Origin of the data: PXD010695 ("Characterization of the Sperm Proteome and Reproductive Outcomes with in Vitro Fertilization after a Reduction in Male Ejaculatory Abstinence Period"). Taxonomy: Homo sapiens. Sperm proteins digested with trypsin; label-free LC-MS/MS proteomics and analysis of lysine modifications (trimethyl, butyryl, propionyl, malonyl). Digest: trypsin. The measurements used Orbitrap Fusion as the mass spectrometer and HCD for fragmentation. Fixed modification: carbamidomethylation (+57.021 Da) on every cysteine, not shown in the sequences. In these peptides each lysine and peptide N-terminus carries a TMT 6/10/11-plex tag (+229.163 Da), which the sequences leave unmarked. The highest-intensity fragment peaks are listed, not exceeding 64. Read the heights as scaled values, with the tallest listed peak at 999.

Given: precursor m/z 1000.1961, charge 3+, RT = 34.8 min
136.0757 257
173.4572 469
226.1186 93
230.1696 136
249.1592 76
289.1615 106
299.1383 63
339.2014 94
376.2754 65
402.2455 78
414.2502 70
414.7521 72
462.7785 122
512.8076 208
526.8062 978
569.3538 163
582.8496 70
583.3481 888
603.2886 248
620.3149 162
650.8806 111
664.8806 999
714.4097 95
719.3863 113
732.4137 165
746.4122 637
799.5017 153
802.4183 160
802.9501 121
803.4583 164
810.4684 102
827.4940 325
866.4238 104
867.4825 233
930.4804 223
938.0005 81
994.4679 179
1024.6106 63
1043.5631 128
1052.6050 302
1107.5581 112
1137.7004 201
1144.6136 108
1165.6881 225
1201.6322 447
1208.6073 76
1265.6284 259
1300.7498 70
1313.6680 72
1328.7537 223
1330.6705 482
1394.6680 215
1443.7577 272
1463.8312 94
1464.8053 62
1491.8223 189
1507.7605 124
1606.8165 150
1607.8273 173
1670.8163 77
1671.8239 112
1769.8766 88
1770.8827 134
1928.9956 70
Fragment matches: 289.1615 = y2 +NR, 402.2455 = y3 +I, 620.3149 = y4 +W[Dioxidation], 719.3863 = y5 +V, 866.4238 = y6 +M[Oxidation], 1107.5581 = y8 +LQ, 1208.6073 = y9 +T, 1265.6284 = y10 +G, 1394.6680 = y11 +E, 1507.7605 = y12 +I, 1670.8163 = y13 +Y, 714.4097 = b4, 827.4940 = b5 +L, 414.2502 = b5^2, 462.7785 = b6^2 +P, 1052.6050 = b7 +Q, 526.8062 = b7^2, 1165.6881 = b8 +I, 583.3481 = b8^2, 1328.7537 = b9 +Y, 664.8806 = b9^2, 1491.8223 = b10 +Y, 746.4122 = b10^2, 802.9501 = b11^2 +I, 867.4825 = b12^2 +E, 603.2886 = y4-17, 802.4183 = y6-64, 930.4804 = y7-64, 1043.5631 = y8-64, 1144.6136 = y9-64, 1201.6322 = y10-64, 1330.6705 = y11-64, 1443.7577 = y12-64, 1606.8165 = y13-64, 1769.8766 = y14-64, 810.4684 = b5-17, 938.0005 = b14-17^2, 799.5017 = a5, 1024.6106 = a7, 1137.7004 = a8, 1300.7498 = a9, 226.1186 = internal PQ, 339.2014 = internal QLP, 136.0757 = imm(Y), 230.1696 = tag ion, 414.7521 = b5^2 13C, 803.4583 = b11^2 13C, 1607.8273 = y13-64 13C, 1671.8239 = y13 13C, 1770.8827 = y14-64 13C
Best candidate: RAEQLPQIYYIEGTLQM[Oxidation]VW[Dioxidation]INR - probable, 90%
Modifications: oxidation on M17 and dioxidation on W19
Molecular formula: C132[13C]4H213N34[15N]O39S
Monoisotopic mass: 2997.5585 Da
Precursor error: +2.7 ppm
Explained intensity: 86%
Bonds covered: 16 of 21
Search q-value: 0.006
Protein's organism: Homo sapiens
Neutral mass: 2997.566 Da